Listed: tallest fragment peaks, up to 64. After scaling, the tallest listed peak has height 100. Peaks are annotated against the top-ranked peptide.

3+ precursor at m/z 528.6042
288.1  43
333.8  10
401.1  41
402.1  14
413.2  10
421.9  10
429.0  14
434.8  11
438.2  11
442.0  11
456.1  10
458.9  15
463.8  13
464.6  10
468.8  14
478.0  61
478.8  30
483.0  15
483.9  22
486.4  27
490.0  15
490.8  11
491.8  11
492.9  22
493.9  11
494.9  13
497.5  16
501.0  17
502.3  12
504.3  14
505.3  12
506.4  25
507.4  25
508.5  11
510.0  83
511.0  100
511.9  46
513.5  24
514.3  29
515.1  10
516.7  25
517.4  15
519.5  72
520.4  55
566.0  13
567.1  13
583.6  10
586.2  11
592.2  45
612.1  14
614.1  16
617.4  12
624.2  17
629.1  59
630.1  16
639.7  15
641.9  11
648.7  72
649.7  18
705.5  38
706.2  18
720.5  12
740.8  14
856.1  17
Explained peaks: y2 +IR at 288.1 | y3 +L at 401.1 | y4 +L at 514.3 | y5 +D at 629.1 | b5 at 612.1 | b8²⁺ +EDV at 478.0 | b10²⁺ +DL at 592.2 | b11²⁺ +L at 648.7 | b12²⁺ +I at 705.5 | y3 isotope at 402.1 | y5 isotope at 630.1
Rank 1: SYDFVEDVDLLIR
Chance of being right: 0.99
PTMs: none; Formula: C72H110N16O24; Calculated mass: 1582.7879 Da; Precursor mass error: +1.8 ppm; Backbone bonds with an ion: 6 of 12; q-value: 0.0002

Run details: Proteins were cut into peptides with trypsin. The experiment used CID for fragmentation. Fragment masses are of low resolution, good to about 0.5 m/z.